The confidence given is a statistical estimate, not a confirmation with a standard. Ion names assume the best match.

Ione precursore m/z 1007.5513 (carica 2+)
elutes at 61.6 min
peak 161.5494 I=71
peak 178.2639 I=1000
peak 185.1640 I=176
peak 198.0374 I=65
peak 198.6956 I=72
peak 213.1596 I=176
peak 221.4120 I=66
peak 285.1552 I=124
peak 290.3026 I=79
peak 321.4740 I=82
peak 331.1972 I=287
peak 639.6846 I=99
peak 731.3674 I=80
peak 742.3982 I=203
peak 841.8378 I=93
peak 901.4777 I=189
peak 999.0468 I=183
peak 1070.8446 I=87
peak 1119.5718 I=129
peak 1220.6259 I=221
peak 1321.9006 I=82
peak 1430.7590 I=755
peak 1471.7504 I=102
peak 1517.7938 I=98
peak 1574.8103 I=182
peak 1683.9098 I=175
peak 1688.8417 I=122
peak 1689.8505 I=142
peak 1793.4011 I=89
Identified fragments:
* 185.1640 = a2
* 213.1596 = b2
* 285.1552 = int(ING)
* 331.1972 = y3
* 731.3674 = y6
* 901.4777 = y16^2
* 999.0468 = precursor-NH3^2
* 1119.5718 = y9
* 1220.6259 = y10
* 1430.7590 = y12
* 1517.7938 = y13
* 1574.8103 = y14
* 1683.9098 = b15
* 1688.8417 = y15
* 1689.8505 = y15+i
Rank 1: LVINGSPITIFQERDPSK (confidence 0.99)
PTMs: none; Elemental formula: C90H148N24O28; Calculated monoisotopic mass: 2013.0895 Da; Intensity explained: 58%; Observed mass: 2013.088 Da; Order not fixed by the main ion series: L1-V2, P7-I8, I10-Q12, E13-D15, P16-K18

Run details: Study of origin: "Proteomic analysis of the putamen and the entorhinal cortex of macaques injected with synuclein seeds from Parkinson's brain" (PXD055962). Sample details: organism: Papio (baboon). Protease for the digest: trypsin. Peptides were fragmented with HCD and the spectra were recorded on Orbitrap Fusion Lumos.